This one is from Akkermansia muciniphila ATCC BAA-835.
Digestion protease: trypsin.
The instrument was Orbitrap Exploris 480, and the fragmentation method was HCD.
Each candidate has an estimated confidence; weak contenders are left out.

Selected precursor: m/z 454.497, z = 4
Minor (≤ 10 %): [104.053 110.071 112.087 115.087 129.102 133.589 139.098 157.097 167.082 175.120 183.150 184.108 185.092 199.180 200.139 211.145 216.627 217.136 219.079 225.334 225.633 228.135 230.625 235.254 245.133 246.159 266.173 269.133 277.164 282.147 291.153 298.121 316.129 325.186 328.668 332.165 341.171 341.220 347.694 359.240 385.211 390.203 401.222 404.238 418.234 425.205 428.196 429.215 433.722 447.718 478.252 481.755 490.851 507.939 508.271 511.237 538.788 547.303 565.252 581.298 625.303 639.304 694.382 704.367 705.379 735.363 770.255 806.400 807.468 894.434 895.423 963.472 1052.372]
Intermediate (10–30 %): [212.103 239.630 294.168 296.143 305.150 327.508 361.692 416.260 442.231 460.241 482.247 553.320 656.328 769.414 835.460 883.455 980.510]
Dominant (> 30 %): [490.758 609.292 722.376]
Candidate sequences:
1) RHPSMLIPNLCHGLAR 0.99
Cleavages seen: 13 of 15
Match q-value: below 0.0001
Protein: Uncharacterized protein (Amuc_1704, B2UMG6)
Location: 343-358
Protein's organism: Akkermansia muciniphila
Peak labels: 104.053 immonium M, 110.071 immonium H, 112.087 immonium R-NH3, 157.097 int. PS-CO, 167.082 int. PS-H2O, 175.120 y1, 183.150 int. IP-CO, 184.108 int. PN-CO, 185.092 int. PS, 200.139 int. NL-CO, 211.145 int. IP, 212.103 int. PN, 217.136 int. ML-CO, 219.079 int. SM, 228.135 int. NL, 230.625 b4-H2O++, 239.630 b4++, 245.133 int. ML, 246.159 y2, 266.173 a2, 277.164 y5++, 294.168 b2, 296.143 b5-H2O++, 305.150 b5++, 325.186 int. IPN, 327.508 y9+++, 328.668 y6++, 332.165 int. SML, 359.240 y3, 361.692 b6++, 385.211 y7++, 416.260 y4, 418.234 b7++, 428.196 int. PNLC, 429.215 int. PSML, 433.722 y8-NH3++, 442.231 y8++, 460.241 b4-H2O, 478.252 b4, 482.247 y9-NH3++, 490.758 y9++, 507.939 y14+++, 508.271 y14+++ 13C, 538.788 y10-NH3++, 547.303 y10++, 553.320 y5, 565.252 int. PNLCH, 581.298 a5, 609.292 b5, 639.304 y6-NH3, 656.328 y6, 694.382 a6, 704.367 b6-H2O, 722.376 b6, 769.414 y7, 807.468 a7, 835.460 b7, 883.455 y8, 980.510 y9